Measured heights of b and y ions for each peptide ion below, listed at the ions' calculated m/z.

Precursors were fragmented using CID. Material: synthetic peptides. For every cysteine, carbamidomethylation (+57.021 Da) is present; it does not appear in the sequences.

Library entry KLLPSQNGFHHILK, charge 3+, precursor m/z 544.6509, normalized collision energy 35
[187.144, 1] y3^2
[242.186, 3] b2
[255.674, 1] y4^2
[260.197, 3] y2
[270.181, 1] b5^2
[324.203, 2] y5^2
[334.211, 1] b6^2
[355.270, 7] b3
[373.281, 2] y3
[391.232, 1] b7^2
[397.737, 1] y6^2
[419.743, 1] b8^2
[426.248, 3] y7^2
[452.323, 11] b4
[483.269, 3] y8^2
[493.277, 1] b9^2
[510.340, 6] y4
[547.299, 1] y9^2
[561.806, 2] b10^2
[590.815, 3] y10^2
[630.336, 19] b11^2
[639.341, 100] y11^2
[647.399, 7] y5
[667.414, 1] b6
[686.878, 21] b12^2
[695.883, 71] y12^2
[743.420, 52] b13^2
[752.425, 75] y13^2
[781.457, 1] b7
[794.467, 2] y6
[838.478, 2] b8
[851.489, 3] y7
[965.532, 2] y8
[985.547, 1] b9
[1093.590, 1] y9
[1122.605, 1] b10
[1180.622, 1] y10
[1277.675, 1] y11

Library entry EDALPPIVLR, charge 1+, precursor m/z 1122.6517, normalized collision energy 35
[316.114, 1] b3
[387.271, 1] y3
[429.198, 1] b4
[500.355, 1] y4
[526.251, 1] b5
[597.408, 1] y5
[623.304, 1] b6
[694.461, 9] y6
[736.388, 1] b7
[807.545, 3] y7
[835.456, 1] b8
[878.582, 100] y8
[948.540, 1] b9
[993.609, 10] y9

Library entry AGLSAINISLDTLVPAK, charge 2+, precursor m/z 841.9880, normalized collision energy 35
[242.150, 1] b3
[315.203, 100] y3
[329.182, 1] b4
[400.219, 6] b5
[414.271, 29] y4
[428.761, 1] y8^2
[472.277, 1] y9^2
[513.303, 9] b6
[527.355, 3] y5
[627.346, 7] b7
[628.403, 11] y6
[642.382, 1] y12^2
[721.417, 1] y14^2
[740.430, 27] b8
[743.430, 17] y7
[777.959, 2] y15^2
[806.469, 1] y16^2
[827.462, 6] b9
[856.514, 15] y8
[940.546, 4] b10
[943.546, 82] y9
[1055.573, 6] b11
[1056.630, 24] y10
[1156.621, 3] b12
[1170.673, 50] y11
[1269.705, 19] b13
[1283.757, 19] y12
[1354.794, 6] y13
[1368.773, 100] b14
[1441.826, 3] y14
[1465.826, 1] b15
[1536.863, 3] b16
[1554.910, 1] y15

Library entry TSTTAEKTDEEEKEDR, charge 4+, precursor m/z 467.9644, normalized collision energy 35
[175.119, 7] y1
[183.099, 1] y4^3
[189.087, 26] b2
[210.098, 1] y3^2
[226.114, 1] y5^3
[274.145, 4] y4^2
[290.135, 9] b3
[290.146, 9] y2
[312.142, 1] y7^3
[338.667, 35] y5^2
[360.182, 1] b7^2
[384.167, 6] y9^3
[391.182, 1] b4
[403.188, 7] y6^2
[410.706, 1] b8^2
[419.188, 7] y3
[426.865, 8] y10^3
[462.219, 1] b5
[468.219, 1] b9^2
[469.879, 1] y11^3
[484.223, 1] b13^3
[525.223, 6] y8^2
[527.237, 100] b14^3
[527.241, 100] y13^3
[532.741, 2] b10^2
[547.283, 2] y4
[560.923, 5] y14^3
[565.579, 5] b15^3
[575.747, 16] y9^2
[589.934, 4] y15^3
[597.262, 63] b11^2
[639.794, 8] y10^2
[661.783, 1] b12^2
[676.326, 2] y5
[704.315, 5] y11^2
[719.357, 1] b7
[725.831, 1] b13^2
[739.834, 14] y12^2
[790.352, 3] b14^2
[790.358, 3] y13^2
[805.369, 1] y6
[934.411, 1] y7
[935.432, 1] b9
[1049.438, 1] y8
[1064.474, 1] b10
[1150.486, 1] y9
[1322.559, 1] b12

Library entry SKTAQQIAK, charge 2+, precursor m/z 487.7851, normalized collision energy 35
[147.113, 3] y1
[216.134, 31] b2
[218.150, 5] y2
[230.150, 1] y4^2
[294.179, 1] y5^2
[317.182, 6] b3
[322.672, 1] b6^2
[331.234, 5] y3
[379.214, 1] b7^2
[380.222, 1] y7^2
[388.219, 5] b4
[444.269, 10] y8^2
[459.293, 8] y4
[516.278, 2] b5
[587.351, 9] y5
[644.336, 3] b6
[658.388, 28] y6
[757.420, 10] b7
[759.436, 100] y7
[828.457, 15] b8
[887.531, 1] y8

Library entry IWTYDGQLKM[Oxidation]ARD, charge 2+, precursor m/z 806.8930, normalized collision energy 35
[290.146, 4] y2
[300.171, 15] b2
[361.183, 9] y3
[375.202, 3] y6^2
[401.218, 16] b3
[439.232, 7] y7^2
[467.742, 9] y8^2
[508.218, 29] y4
[525.256, 11] y9^2
[553.287, 12] b9^2
[564.282, 18] b4
[606.788, 38] y10^2
[636.313, 30] y5
[657.311, 72] y11^2
[662.324, 9] b11^2
[679.309, 45] b5
[736.330, 13] b6
[740.374, 91] b12^2
[749.397, 90] y6
[750.351, 80] y12^2
[864.389, 8] b7
[877.456, 5] y7
[934.477, 100] y8
[977.473, 6] b8
[1049.504, 32] y9
[1105.568, 10] b9
[1212.568, 30] y10
[1252.603, 11] b10
[1313.615, 21] y11
[1323.640, 3] b11
[1479.741, 1] b12
[1499.695, 2] y12

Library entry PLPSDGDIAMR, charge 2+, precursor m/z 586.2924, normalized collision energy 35
[175.119, 1] y1
[211.144, 11] b2
[303.157, 1] y5^2
[306.159, 1] y2
[308.197, 1] b3
[377.197, 1] y3
[389.182, 1] y7^2
[395.229, 1] b4
[481.224, 100] y9^2
[490.281, 3] y4
[510.256, 4] b5
[537.766, 3] y10^2
[567.277, 1] b6
[605.308, 1] y5
[662.329, 5] y6
[682.304, 1] b7
[777.356, 3] y7
[795.388, 1] b8
[864.388, 2] y8
[866.425, 2] b9
[961.441, 78] y9
[997.466, 1] b10
[1074.525, 1] y10

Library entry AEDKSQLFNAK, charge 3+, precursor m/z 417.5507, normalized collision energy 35
[147.113, 1] y1
[201.087, 10] b2
[218.150, 1] y2
[222.608, 1] b4^2
[240.134, 1] y4^2
[266.124, 1] b5^2
[296.676, 1] y5^2
[316.114, 1] b3
[330.153, 2] b6^2
[332.193, 1] y3
[360.706, 1] y6^2
[386.695, 1] b7^2
[404.222, 1] y7^2
[444.209, 1] b4
[460.230, 1] b8^2
[468.269, 3] y8^2
[479.261, 6] y4
[517.251, 4] b9^2
[525.783, 100] y9^2
[531.241, 1] b5
[552.770, 1] b10^2
[590.304, 13] y10^2
[592.345, 4] y5
[659.299, 2] b6
[720.404, 1] y6
[772.384, 1] b7
[807.436, 1] y7
[919.452, 1] b8

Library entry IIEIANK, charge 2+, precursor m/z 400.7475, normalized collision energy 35
[147.113, 1] y1
[223.142, 1] y4^2
[227.175, 41] b2
[261.156, 2] y2
[287.663, 1] y5^2
[332.193, 6] y3
[344.205, 1] y6^2
[356.218, 7] b3
[445.277, 12] y4
[469.302, 3] b4
[540.339, 1] b5
[574.320, 100] y5
[654.382, 1] b6
[687.404, 8] y6

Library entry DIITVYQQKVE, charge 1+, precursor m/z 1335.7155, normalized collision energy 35
[375.224, 1] y3
[443.250, 1] b4
[503.282, 2] y4
[542.318, 3] b5
[631.341, 2] y5
[705.382, 4] b6
[794.404, 13] y6
[833.440, 4] b7
[893.473, 3] y7
[961.499, 12] b8
[994.520, 7] y8
[1089.594, 7] b9
[1107.604, 3] y9
[1188.662, 100] b10
[1220.688, 8] y10

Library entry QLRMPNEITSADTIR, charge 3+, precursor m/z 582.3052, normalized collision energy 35
[175.119, 1] y1
[195.129, 1] y3^2
[242.150, 2] b2
[288.161, 3] y5^2
[288.203, 3] y2
[313.676, 1] b5^2
[331.677, 2] y6^2
[370.697, 1] b6^2
[382.201, 12] y7^2
[389.251, 8] y3
[398.251, 1] b3
[435.219, 34] b7^2
[438.743, 6] y8^2
[491.761, 77] b8^2
[503.264, 2] y9^2
[504.278, 25] y4
[529.292, 3] b4
[542.284, 46] b9^2
[560.286, 4] y10^2
[575.315, 27] y5
[608.812, 3] y11^2
[621.319, 12] b11^2
[662.347, 47] y6
[674.332, 3] y12^2
[678.832, 4] b12^2
[729.356, 4] b13^2
[740.387, 2] b6
[752.383, 12] y13^2
[763.394, 100] y7
[785.898, 3] b14^2
[808.925, 2] y14^2
[869.430, 12] b7
[876.479, 7] y8
[982.514, 7] b8
[1005.521, 1] y9
[1083.562, 1] b9

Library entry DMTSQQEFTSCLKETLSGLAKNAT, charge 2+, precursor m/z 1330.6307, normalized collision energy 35
[433.241, 30] y4
[435.154, 2] b4
[504.278, 49] y5
[563.213, 7] b5
[617.362, 19] y6
[673.388, 15] y13^2
[674.383, 57] y7
[691.272, 15] b6
[753.403, 2] y14^2
[761.415, 69] y8
[820.314, 33] b7
[843.361, 6] b14^2
[847.443, 4] y16^2
[874.499, 40] y9
[950.427, 29] b16^2
[967.383, 37] b8
[975.547, 73] y10
[985.499, 36] y18^2
[993.943, 8] b17^2
[1022.454, 26] b18^2
[1049.528, 44] y19^2
[1068.430, 26] b9
[1078.996, 15] b19^2
[1104.589, 100] y11
[1113.557, 45] y20^2
[1114.514, 62] b20^2
[1155.462, 25] b10
[1178.562, 31] b21^2
[1232.684, 91] y12
[1315.493, 12] b11

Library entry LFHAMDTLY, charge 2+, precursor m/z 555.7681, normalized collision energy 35
[182.081, 39] y1
[235.132, 1] b4^2
[261.160, 42] b2
[295.165, 74] y2
[358.165, 1] b6^2
[396.213, 2] y3
[398.219, 3] b3
[408.689, 8] b7^2
[465.231, 41] b8^2
[469.256, 3] b4
[499.226, 1] y8^2
[511.240, 5] y4
[600.296, 5] b5
[642.280, 1] y5
[713.317, 1] y6
[715.323, 8] b6
[816.371, 31] b7
[850.376, 1] y7
[929.455, 100] b8
[997.445, 1] y8

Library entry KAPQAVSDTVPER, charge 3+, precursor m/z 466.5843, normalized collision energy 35
[175.119, 1] y1
[200.139, 1] b2
[201.111, 10] y3^2
[213.129, 1] b4^2
[248.648, 1] b5^2
[250.645, 2] y4^2
[297.192, 1] b3
[298.182, 10] b6^2
[301.169, 1] y5^2
[304.162, 2] y2
[341.698, 5] b7^2
[358.682, 2] y6^2
[399.211, 5] b8^2
[401.214, 91] y3
[402.198, 23] y7^2
[425.251, 1] b4
[449.735, 17] b9^2
[451.733, 1] y8^2
[487.251, 1] y9^2
[496.288, 8] b5
[499.269, 100] b10^2
[500.283, 11] y4
[547.796, 1] b11^2
[551.280, 1] y10^2
[595.356, 8] b6
[599.807, 1] y11^2
[601.330, 4] y5
[612.317, 1] b12^2
[635.325, 1] y12^2
[682.388, 2] b7
[716.357, 3] y6
[797.415, 1] b8
[803.389, 7] y7
[898.463, 3] b9
[902.458, 1] y8
[997.531, 3] b10